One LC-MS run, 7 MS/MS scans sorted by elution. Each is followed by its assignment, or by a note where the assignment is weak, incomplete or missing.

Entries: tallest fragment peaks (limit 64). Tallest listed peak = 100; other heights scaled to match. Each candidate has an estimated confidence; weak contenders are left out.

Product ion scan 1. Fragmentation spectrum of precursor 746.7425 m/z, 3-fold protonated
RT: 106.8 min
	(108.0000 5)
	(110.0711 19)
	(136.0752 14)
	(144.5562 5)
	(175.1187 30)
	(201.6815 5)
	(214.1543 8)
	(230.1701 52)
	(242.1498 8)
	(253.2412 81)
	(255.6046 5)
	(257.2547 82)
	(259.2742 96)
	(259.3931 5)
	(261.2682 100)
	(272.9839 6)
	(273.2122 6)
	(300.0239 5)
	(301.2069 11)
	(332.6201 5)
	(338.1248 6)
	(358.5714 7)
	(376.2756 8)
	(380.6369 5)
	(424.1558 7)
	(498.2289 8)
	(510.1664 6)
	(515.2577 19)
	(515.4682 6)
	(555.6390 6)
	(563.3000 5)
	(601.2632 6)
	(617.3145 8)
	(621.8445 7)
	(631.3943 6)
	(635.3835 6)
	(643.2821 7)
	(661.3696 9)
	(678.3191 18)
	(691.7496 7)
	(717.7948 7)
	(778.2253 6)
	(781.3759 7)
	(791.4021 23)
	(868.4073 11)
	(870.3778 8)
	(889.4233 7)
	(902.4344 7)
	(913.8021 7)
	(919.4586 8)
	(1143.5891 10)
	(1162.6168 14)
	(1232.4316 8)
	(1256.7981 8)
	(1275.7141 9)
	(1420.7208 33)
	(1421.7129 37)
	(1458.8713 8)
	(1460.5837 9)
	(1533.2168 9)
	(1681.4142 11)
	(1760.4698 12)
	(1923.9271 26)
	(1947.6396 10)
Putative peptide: (+229.16)-AC(+57.02)K(+229.16)PYQLQIYPNER
Reliability: 98%
Not ruled out: -
Bonds covered: 7 of 13
Order not fixed by the main ion series: C2-K3, P4-L7, P11-E13
Peak annotations:
	(108.0000 5) (n/a)
	(110.0711 19) (n/a)
	(136.0752 14) (imm. Y)
	(144.5562 5) (n/a)
	(175.1187 30) (y1)
	(201.6815 5) (n/a)
	(214.1543 8) (n/a)
	(230.1701 52) (intact tag)
	(242.1498 8) (n/a)
	(253.2412 81) (n/a)
	(255.6046 5) (n/a)
	(257.2547 82) (n/a)
	(259.2742 96) (n/a)
	(259.3931 5) (n/a)
	(261.2682 100) (n/a)
	(272.9839 6) (n/a)
	(273.2122 6) (a1)
	(300.0239 5) (n/a)
	(301.2069 11) (b1)
	(332.6201 5) (n/a)
	(338.1248 6) (n/a)
	(358.5714 7) (n/a)
	(376.2756 8) (n/a)
	(380.6369 5) (n/a)
	(424.1558 7) (n/a)
	(498.2289 8) (y4-NH3)
	(510.1664 6) (n/a)
	(515.2577 19) (y4)
	(515.4682 6) (n/a)
	(555.6390 6) (n/a)
	(563.3000 5) (n/a)
	(601.2632 6) (n/a)
	(617.3145 8) (n/a)
	(621.8445 7) (n/a)
	(631.3943 6) (n/a)
	(635.3835 6) (n/a)
	(643.2821 7) (n/a)
	(661.3696 9) (n/a)
	(678.3191 18) (y5)
	(691.7496 7) (n/a)
	(717.7948 7) (n/a)
	(778.2253 6) (n/a)
	(781.3759 7) (n/a)
	(791.4021 23) (y6)
	(868.4073 11) (n/a)
	(870.3778 8) (n/a)
	(889.4233 7) (n/a)
	(902.4344 7) (y7-NH3)
	(913.8021 7) (n/a)
	(919.4586 8) (y7)
	(1143.5891 10) (n/a)
	(1162.6168 14) (n/a)
	(1232.4316 8) (n/a)
	(1256.7981 8) (n/a)
	(1275.7141 9) (n/a)
	(1420.7208 33) (y11)
	(1421.7129 37) (y11 iso1)
	(1458.8713 8) (n/a)
	(1460.5837 9) (n/a)
	(1533.2168 9) (n/a)
	(1681.4142 11) (n/a)
	(1760.4698 12) (n/a)
	(1923.9271 26) (n/a)
	(1947.6396 10) (n/a)

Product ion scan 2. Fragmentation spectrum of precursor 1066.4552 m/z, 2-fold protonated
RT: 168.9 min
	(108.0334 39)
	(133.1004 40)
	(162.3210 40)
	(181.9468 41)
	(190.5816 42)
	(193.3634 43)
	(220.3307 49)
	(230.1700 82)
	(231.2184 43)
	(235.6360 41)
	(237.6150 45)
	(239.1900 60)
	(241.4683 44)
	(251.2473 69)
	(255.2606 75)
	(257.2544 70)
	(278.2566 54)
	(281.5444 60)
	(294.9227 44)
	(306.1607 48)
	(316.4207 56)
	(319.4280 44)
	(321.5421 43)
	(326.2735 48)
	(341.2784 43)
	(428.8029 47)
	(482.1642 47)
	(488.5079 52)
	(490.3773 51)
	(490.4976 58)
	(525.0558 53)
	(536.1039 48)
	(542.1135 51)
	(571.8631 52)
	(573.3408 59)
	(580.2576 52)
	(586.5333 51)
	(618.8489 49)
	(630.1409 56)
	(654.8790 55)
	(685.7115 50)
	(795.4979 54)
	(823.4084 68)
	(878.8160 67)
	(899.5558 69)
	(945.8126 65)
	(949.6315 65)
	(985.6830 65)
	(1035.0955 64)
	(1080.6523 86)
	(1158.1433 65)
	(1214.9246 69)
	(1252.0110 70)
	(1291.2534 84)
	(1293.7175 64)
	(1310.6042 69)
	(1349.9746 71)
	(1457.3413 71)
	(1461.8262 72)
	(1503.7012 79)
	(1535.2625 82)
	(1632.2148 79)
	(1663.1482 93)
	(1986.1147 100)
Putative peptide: no peptide assigned

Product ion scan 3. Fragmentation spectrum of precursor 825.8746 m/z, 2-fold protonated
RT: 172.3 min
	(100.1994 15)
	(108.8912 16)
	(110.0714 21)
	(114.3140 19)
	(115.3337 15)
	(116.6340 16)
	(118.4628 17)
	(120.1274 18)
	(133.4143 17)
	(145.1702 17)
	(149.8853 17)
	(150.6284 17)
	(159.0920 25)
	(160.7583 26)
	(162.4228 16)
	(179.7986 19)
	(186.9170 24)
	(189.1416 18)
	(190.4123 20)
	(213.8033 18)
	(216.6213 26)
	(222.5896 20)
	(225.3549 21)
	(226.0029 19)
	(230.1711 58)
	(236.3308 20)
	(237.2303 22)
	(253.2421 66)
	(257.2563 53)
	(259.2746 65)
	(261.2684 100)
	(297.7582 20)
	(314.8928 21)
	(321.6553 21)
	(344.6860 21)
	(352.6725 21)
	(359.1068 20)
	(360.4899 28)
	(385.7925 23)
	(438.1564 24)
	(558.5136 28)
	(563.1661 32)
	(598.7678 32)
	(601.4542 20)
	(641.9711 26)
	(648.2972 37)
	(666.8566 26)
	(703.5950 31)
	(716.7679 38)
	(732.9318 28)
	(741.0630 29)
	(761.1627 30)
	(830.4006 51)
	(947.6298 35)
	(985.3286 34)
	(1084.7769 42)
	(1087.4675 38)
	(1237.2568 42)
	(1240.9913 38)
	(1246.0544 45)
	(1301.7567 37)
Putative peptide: none found

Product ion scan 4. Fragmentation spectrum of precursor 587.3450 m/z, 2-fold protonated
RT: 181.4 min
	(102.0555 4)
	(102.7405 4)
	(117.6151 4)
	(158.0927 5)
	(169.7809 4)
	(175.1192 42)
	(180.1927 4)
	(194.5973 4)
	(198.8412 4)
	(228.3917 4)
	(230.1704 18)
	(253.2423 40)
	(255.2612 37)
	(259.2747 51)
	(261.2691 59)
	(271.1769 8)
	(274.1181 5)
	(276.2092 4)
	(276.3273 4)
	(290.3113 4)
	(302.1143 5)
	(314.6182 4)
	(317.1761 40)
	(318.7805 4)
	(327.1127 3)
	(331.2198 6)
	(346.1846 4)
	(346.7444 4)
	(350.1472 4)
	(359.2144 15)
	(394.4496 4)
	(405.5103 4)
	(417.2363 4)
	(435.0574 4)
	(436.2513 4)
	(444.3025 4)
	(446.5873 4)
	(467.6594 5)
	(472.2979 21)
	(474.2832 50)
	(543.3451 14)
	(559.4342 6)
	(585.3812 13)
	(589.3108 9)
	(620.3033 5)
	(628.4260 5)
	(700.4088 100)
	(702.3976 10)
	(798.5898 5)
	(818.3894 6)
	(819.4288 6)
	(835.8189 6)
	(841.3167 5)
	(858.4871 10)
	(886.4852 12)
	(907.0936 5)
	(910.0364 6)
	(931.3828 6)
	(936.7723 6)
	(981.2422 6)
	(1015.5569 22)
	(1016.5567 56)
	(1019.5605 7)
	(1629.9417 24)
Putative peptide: (+229.16)-ELLDWLR
Reliability: 85%
Not ruled out: -
Bonds covered: 6 of 6
Order not fixed by the main ion series: none
Peak annotations:
	(102.0555 4) (imm. E)
	(102.7405 4) (n/a)
	(117.6151 4) (n/a)
	(158.0927 5) (y1-NH3)
	(169.7809 4) (n/a)
	(175.1192 42) (y1)
	(180.1927 4) (n/a)
	(194.5973 4) (n/a)
	(198.8412 4) (n/a)
	(228.3917 4) (n/a)
	(230.1704 18) (intact tag)
	(253.2423 40) (n/a)
	(255.2612 37) (n/a)
	(259.2747 51) (n/a)
	(261.2691 59) (n/a)
	(271.1769 8) (y2-NH3)
	(274.1181 5) (n/a)
	(276.2092 4) (n/a)
	(276.3273 4) (n/a)
	(290.3113 4) (n/a)
	(302.1143 5) (n/a)
	(314.6182 4) (n/a)
	(317.1761 40) (n/a)
	(318.7805 4) (n/a)
	(327.1127 3) (n/a)
	(331.2198 6) (a1)
	(346.1846 4) (n/a)
	(346.7444 4) (n/a)
	(350.1472 4) (n/a)
	(359.2144 15) (b1)
	(394.4496 4) (n/a)
	(405.5103 4) (n/a)
	(417.2363 4) (n/a)
	(435.0574 4) (n/a)
	(436.2513 4) (n/a)
	(444.3025 4) (a2)
	(446.5873 4) (n/a)
	(467.6594 5) (n/a)
	(472.2979 21) (b2)
	(474.2832 50) (y3)
	(543.3451 14) (n/a)
	(559.4342 6) (n/a)
	(585.3812 13) (b3)
	(589.3108 9) (y4)
	(620.3033 5) (n/a)
	(628.4260 5) (n/a)
	(700.4088 100) (b4)
	(702.3976 10) (y5)
	(798.5898 5) (n/a)
	(818.3894 6) (n/a)
	(819.4288 6) (n/a)
	(835.8189 6) (n/a)
	(841.3167 5) (n/a)
	(858.4871 10) (n/a)
	(886.4852 12) (b5)
	(907.0936 5) (n/a)
	(910.0364 6) (n/a)
	(931.3828 6) (n/a)
	(936.7723 6) (n/a)
	(981.2422 6) (n/a)
	(1015.5569 22) (n/a)
	(1016.5567 56) (n/a)
	(1019.5605 7) (n/a)
	(1629.9417 24) (n/a)

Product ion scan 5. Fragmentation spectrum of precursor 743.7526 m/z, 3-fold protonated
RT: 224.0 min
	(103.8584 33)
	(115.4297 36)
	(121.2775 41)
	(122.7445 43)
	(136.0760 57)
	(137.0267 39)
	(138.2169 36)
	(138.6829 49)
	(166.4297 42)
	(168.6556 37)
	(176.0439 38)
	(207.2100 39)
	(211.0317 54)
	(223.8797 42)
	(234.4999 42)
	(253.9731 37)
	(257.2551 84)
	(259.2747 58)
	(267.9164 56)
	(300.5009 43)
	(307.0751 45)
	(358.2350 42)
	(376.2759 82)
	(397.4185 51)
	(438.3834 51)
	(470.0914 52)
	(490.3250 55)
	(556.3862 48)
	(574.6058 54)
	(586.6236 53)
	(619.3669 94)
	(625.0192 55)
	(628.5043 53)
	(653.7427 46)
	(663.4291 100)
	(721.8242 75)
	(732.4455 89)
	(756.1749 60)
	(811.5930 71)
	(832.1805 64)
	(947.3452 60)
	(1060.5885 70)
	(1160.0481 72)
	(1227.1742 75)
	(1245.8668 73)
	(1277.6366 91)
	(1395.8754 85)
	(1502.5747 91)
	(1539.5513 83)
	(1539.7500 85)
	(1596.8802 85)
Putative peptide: (+229.16)-FIEIQEAYETLSSIK(+229.16)
Reliability: 70%
Not ruled out: -
Peak annotations:
	(103.8584 33) (n/a)
	(115.4297 36) (n/a)
	(121.2775 41) (n/a)
	(122.7445 43) (n/a)
	(136.0760 57) (imm. Y)
	(137.0267 39) (n/a)
	(138.2169 36) (n/a)
	(138.6829 49) (n/a)
	(166.4297 42) (n/a)
	(168.6556 37) (n/a)
	(176.0439 38) (n/a)
	(207.2100 39) (n/a)
	(211.0317 54) (n/a)
	(223.8797 42) (n/a)
	(234.4999 42) (n/a)
	(253.9731 37) (n/a)
	(257.2551 84) (n/a)
	(259.2747 58) (n/a)
	(267.9164 56) (n/a)
	(300.5009 43) (n/a)
	(307.0751 45) (n/a)
	(358.2350 42) (n/a)
	(376.2759 82) (y1)
	(397.4185 51) (n/a)
	(438.3834 51) (n/a)
	(470.0914 52) (n/a)
	(490.3250 55) (b2)
	(556.3862 48) (n/a)
	(574.6058 54) (n/a)
	(586.6236 53) (n/a)
	(619.3669 94) (b3)
	(625.0192 55) (n/a)
	(628.5043 53) (n/a)
	(653.7427 46) (n/a)
	(663.4291 100) (y4)
	(721.8242 75) (n/a)
	(732.4455 89) (b4)
	(756.1749 60) (n/a)
	(811.5930 71) (n/a)
	(832.1805 64) (n/a)
	(947.3452 60) (n/a)
	(1060.5885 70) (b7)
	(1160.0481 72) (n/a)
	(1227.1742 75) (n/a)
	(1245.8668 73) (n/a)
	(1277.6366 91) (n/a)
	(1395.8754 85) (n/a)
	(1502.5747 91) (n/a)
	(1539.5513 83) (n/a)
	(1539.7500 85) (n/a)
	(1596.8802 85) (n/a)

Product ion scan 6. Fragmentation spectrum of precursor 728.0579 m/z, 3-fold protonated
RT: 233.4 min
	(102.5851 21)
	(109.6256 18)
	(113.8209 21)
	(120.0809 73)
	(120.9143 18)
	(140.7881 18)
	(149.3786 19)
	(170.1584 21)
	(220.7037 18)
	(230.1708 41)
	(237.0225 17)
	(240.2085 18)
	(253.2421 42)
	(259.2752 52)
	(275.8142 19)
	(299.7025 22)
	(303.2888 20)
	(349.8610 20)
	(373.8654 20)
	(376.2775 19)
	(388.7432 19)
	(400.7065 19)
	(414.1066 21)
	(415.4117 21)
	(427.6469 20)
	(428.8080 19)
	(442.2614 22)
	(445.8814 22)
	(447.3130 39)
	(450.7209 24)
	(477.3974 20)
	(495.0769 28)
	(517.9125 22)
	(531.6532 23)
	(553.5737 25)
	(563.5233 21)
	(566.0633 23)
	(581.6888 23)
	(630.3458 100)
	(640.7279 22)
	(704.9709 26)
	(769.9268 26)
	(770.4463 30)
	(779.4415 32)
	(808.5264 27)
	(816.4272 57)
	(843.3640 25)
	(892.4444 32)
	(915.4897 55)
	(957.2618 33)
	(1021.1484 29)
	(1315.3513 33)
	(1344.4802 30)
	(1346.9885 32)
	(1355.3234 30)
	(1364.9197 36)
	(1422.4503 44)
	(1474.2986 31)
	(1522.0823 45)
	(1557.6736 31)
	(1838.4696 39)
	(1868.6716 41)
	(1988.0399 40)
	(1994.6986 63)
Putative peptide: (+229.16)-WVDWVFENLSTEAK(+229.16)
Reliability: 70%
Not ruled out: -
Peak annotations:
	(102.5851 21) (n/a)
	(109.6256 18) (n/a)
	(113.8209 21) (n/a)
	(120.0809 73) (imm. F)
	(120.9143 18) (n/a)
	(140.7881 18) (n/a)
	(149.3786 19) (n/a)
	(170.1584 21) (n/a)
	(220.7037 18) (n/a)
	(230.1708 41) (intact tag)
	(237.0225 17) (n/a)
	(240.2085 18) (n/a)
	(253.2421 42) (n/a)
	(259.2752 52) (n/a)
	(275.8142 19) (n/a)
	(299.7025 22) (n/a)
	(303.2888 20) (n/a)
	(349.8610 20) (n/a)
	(373.8654 20) (n/a)
	(376.2775 19) (y1)
	(388.7432 19) (n/a)
	(400.7065 19) (n/a)
	(414.1066 21) (n/a)
	(415.4117 21) (n/a)
	(427.6469 20) (n/a)
	(428.8080 19) (n/a)
	(442.2614 22) (n/a)
	(445.8814 22) (n/a)
	(447.3130 39) (y2)
	(450.7209 24) (n/a)
	(477.3974 20) (n/a)
	(495.0769 28) (n/a)
	(517.9125 22) (n/a)
	(531.6532 23) (n/a)
	(553.5737 25) (n/a)
	(563.5233 21) (n/a)
	(566.0633 23) (n/a)
	(581.6888 23) (n/a)
	(630.3458 100) (b3)
	(640.7279 22) (n/a)
	(704.9709 26) (n/a)
	(769.9268 26) (n/a)
	(770.4463 30) (n/a)
	(779.4415 32) (n/a)
	(808.5264 27) (n/a)
	(816.4272 57) (b4)
	(843.3640 25) (n/a)
	(892.4444 32) (n/a)
	(915.4897 55) (b5)
	(957.2618 33) (n/a)
	(1021.1484 29) (n/a)
	(1315.3513 33) (n/a)
	(1344.4802 30) (n/a)
	(1346.9885 32) (n/a)
	(1355.3234 30) (n/a)
	(1364.9197 36) (n/a)
	(1422.4503 44) (n/a)
	(1474.2986 31) (n/a)
	(1522.0823 45) (n/a)
	(1557.6736 31) (n/a)
	(1838.4696 39) (n/a)
	(1868.6716 41) (n/a)
	(1988.0399 40) (n/a)
	(1994.6986 63) (n/a)

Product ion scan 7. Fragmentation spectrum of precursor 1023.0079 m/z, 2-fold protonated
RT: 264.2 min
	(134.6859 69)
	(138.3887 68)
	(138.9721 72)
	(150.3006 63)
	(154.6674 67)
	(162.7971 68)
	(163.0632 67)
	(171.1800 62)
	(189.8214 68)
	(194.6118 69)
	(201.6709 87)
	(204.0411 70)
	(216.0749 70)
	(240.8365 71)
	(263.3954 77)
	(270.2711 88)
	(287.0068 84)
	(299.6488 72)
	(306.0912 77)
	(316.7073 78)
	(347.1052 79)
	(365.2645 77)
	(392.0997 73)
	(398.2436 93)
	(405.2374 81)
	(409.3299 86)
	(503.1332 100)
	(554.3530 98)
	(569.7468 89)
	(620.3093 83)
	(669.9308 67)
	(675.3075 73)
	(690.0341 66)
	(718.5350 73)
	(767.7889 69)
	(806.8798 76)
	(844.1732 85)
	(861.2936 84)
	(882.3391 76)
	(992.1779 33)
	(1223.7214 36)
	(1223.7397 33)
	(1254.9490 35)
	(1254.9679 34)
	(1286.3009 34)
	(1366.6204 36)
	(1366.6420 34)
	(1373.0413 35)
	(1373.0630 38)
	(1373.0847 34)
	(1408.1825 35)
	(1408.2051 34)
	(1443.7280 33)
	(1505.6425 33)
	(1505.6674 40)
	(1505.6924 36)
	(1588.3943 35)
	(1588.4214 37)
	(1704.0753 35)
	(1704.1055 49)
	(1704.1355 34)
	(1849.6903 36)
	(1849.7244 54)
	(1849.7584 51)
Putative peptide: no confident match

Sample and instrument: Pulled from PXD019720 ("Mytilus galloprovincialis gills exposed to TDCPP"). Species of origin: Mytilus galloprovincialis. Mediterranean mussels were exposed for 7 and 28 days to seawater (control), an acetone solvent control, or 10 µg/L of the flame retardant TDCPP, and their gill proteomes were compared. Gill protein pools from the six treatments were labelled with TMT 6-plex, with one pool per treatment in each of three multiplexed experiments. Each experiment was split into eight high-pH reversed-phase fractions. Sample details: run type: fraction series; material: gills; mixed conditions: control, solvent control (acetone) and TDCPP 10 µg/L at 7 and 28 days; extract: high pH reversed-phase peptide fraction; fraction: fraction 6. The protease here was trypsin. MS instrument: LTQ Orbitrap Elite.